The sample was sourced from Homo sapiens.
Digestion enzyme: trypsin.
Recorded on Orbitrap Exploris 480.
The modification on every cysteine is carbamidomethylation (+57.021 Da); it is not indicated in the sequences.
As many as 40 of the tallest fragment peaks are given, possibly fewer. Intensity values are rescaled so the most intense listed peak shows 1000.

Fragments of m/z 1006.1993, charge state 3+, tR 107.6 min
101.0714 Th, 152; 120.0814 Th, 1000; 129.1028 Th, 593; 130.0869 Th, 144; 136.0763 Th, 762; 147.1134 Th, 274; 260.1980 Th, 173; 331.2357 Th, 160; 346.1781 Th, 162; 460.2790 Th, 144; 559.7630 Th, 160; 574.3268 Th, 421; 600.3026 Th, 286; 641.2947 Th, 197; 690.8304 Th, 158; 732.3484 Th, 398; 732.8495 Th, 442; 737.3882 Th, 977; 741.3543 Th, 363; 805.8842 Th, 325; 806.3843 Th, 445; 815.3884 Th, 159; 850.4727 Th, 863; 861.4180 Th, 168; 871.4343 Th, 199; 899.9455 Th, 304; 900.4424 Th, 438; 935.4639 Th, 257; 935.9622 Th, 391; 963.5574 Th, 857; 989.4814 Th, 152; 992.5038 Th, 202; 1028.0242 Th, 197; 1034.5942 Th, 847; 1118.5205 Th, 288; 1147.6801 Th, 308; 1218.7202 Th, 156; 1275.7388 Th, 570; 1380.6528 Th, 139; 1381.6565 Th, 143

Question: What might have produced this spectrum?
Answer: KDQEVNFQEYVTFLGALALIYNEALK (99%)

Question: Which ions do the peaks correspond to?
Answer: 147.11: y1 | 260.20: y2 | 331.24: y3 | 460.28: y4 | 574.33: y5 | 737.39: y6 | 850.47: y7 | 963.56: y8 | 1034.59: y9 | 1147.68: y10 | 1218.72: y11 | 1275.74: y12 | 600.30: b5 | 861.42: b7 | 989.48: b8 | 1118.52: b9 | 559.76: b9²⁺ | 641.29: b10²⁺ | 1380.65: b11 | 690.83: b11²⁺ | 741.35: b12²⁺ | 871.43: b14²⁺ | 899.95: b15²⁺ | 935.46: b16²⁺ | 129.10: y1-H2O | 130.09: y1-NH3 | 732.35: b12-H2O²⁺ | 805.88: b13-H2O²⁺ | 101.07: Imm-Q | 120.08: Imm-F | 136.08: Imm-Y | 732.85: b12-H2O²⁺ isotope | 806.38: b13-H2O²⁺ isotope | 900.44: b15²⁺ isotope | 935.96: b16²⁺ isotope | 1381.66: b11 isotope

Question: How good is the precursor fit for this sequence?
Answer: The error is +5.5 ppm relative to the theoretical m/z of 1006.1937.

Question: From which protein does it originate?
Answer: Protein S100-A6 (S100A6, P06703), residues 64 to 89.

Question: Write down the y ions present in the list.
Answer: y1, y2, y3, y4, y5, y6, y7, y8, y9, y10, y11 and y12.